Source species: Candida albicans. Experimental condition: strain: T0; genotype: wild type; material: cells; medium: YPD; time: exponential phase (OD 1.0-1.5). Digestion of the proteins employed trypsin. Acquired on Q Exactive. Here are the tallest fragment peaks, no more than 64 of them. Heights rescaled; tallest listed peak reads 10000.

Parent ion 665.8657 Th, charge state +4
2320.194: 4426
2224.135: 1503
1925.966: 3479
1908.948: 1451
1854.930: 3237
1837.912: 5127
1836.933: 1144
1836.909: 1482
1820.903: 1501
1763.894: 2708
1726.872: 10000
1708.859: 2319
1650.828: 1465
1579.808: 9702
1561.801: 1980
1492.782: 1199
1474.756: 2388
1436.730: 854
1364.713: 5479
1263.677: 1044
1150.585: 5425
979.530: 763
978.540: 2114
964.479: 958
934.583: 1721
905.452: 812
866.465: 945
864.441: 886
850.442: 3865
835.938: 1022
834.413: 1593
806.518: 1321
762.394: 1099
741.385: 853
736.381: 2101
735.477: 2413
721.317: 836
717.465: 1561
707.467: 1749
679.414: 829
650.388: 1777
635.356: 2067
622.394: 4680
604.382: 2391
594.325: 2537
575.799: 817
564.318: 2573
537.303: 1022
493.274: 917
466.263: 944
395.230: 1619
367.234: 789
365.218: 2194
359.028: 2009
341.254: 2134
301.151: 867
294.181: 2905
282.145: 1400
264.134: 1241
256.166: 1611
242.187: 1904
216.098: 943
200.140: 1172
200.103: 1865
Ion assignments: [(294.181, "y2 +FK"), (365.218, "y3 +A"), (493.274, "y4 +Q"), (564.318, "y5 +A"), (635.356, "y6 +A"), (850.442, "y8 +NT"), (978.540, "y9 +K"), (1150.585, "y10 +D(cam)"), (575.799, "y10(2+)"), (1263.677, "y11 +L"), (1364.713, "y12 +T"), (1492.782, "y13 +Q"), (1579.808, "y14 +S"), (1726.872, "y15 +F"), (1854.930, "y16 +Q"), (1925.966, "y17 +A"), (2320.194, "y21"), (242.187, "b2 +LK"), (341.254, "b3 +V"), (622.394, "b6 +PPS"), (735.477, "b7 +I"), (806.518, "b8 +A"), (934.583, "b9 +Q"), (1474.756, "y13-H2O"), (1561.801, "y14-H2O"), (1708.859, "y15-H2O"), (1836.933, "y16-H2O"), (1837.912, "y16-NH3"), (1908.948, "y17-NH3"), (604.382, "b6-H2O"), (717.465, "b7-H2O"), (200.103, "int. AQ"), (216.098, "int. SQ"), (264.134, "int. PPS-H2O"), (282.145, "int. PPS"), (301.151, "int. D(cam)K"), (395.230, "int. PPSI"), (466.263, "int. PPSIA"), (594.325, "int. PPSIAQ")]
Top candidate: LKVPPSIAQFSQTLD(cam)KNTAAQAFK
Est. probability: 85%
Could also be: something unlisted - 15%
Intensity explained: 77% | Cleavages seen: 18 of 23 | Precursor neutral mass: 2659.434 Da | Order not shown by the fragments: L1-K2, P4-S6, N17-T18, F23-K24